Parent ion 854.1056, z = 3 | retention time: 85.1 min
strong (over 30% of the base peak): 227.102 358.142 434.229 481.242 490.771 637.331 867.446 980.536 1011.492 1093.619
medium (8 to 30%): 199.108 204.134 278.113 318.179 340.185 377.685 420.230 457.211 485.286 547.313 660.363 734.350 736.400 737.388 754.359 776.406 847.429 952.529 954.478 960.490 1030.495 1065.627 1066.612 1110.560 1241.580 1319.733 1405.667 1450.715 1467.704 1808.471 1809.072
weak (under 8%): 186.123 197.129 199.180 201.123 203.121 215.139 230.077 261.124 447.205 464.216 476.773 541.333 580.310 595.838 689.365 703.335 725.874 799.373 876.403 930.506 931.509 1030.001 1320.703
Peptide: THLRDMIILPEMVGSMVGVYNGK
Probability: 0.98
Molecular formula: C112H186N30O32S3
Calculated mass: 2559.3012 Da
Cleavages seen: 16 of 22
Source protein: Small ribosomal subunit protein uS19 (RPS15, P62841)
Protein positions: 78-100
Taxon: Homo sapiens
Neutral mass: 2559.295 Da
Marked peaks:
* 1093.619 = b9
* 980.536 = b8
* 1011.492 = y10
* 227.102 = PE internal
* 867.446 = b7
* 490.771 = b8 2+
* 637.331 = y6
* 358.142 = PEM internal
* 434.229 = b7 2+
* 481.242 = y4
* 1467.704 = y14
* 547.313 = b9 2+
* 660.363 = b11 2+
* 736.400 = y7
* 1110.560 = y11
* 318.179 = y3
* 278.113 = YN internal
* 1065.627 = a9
* 954.478 = y9
* 734.350 = y14 2+
* 1319.733 = b11
* 199.108 = PE-CO internal
* 457.211 = PEMV internal
* 204.134 = y2
* 847.429 = b15 2+
* 1241.580 = y12
* 377.685 = b6 2+
* 340.185 = LPE internal
* 754.359 = b6
* 960.490 = y18-H2O 2+
* 186.123 = y2-H2O
* 580.310 = y5
* 725.874 = b12 2+
* 464.216 = y4-NH3
* 595.838 = b10 2+

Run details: Source organism: Homo sapiens. The sample: strain: HEK293; material: cell lysate; extract: GFP-Trap affinity pull-down. Protease for the digest: trypsin. Recorded with HCD fragmentation (instrument: Q Exactive HF-X).